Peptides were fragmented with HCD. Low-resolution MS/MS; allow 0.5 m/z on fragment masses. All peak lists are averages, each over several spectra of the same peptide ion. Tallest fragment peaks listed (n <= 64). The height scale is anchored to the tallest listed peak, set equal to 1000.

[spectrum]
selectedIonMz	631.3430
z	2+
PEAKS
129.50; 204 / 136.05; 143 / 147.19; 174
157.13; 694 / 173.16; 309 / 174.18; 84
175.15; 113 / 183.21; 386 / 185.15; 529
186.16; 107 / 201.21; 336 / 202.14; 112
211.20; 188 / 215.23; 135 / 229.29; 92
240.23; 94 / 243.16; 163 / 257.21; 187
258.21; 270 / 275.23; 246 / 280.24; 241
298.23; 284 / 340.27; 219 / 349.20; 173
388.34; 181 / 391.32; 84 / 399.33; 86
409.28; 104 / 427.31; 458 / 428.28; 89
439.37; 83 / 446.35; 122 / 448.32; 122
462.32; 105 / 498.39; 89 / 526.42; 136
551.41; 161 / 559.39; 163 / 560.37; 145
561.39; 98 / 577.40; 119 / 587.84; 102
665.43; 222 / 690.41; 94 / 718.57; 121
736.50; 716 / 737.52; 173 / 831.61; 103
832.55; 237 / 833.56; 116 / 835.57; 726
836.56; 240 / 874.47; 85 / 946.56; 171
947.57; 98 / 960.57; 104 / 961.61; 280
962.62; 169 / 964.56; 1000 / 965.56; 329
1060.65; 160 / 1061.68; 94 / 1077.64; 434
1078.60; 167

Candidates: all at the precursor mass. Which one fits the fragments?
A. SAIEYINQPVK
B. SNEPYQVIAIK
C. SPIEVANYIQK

Answer: C

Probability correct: 99%
Peak annotations: 136.05: immonium Y, 147.19: y1, 157.13: a2, 185.15: b2, 257.21: y2-18, 258.21: y2-17, 275.23: y2, 280.24: b3-18, 298.23: b3, 388.34: y3, 399.33: a4, 409.28: b4-18, 427.31: b4, 428.28: b4 M+1, 498.39: a5, 526.42: b5, 551.41: y4, 665.43: y5, 736.50: y6, 737.52: y6 M+1, 835.57: y7, 836.56: y7 M+1, 874.47: b8, 946.56: y8-18, 964.56: y8, 965.56: y8 M+1, 1060.65: y9-17, 1061.68: y9-17 M+1, 1077.64: y9, 1078.60: y9 M+1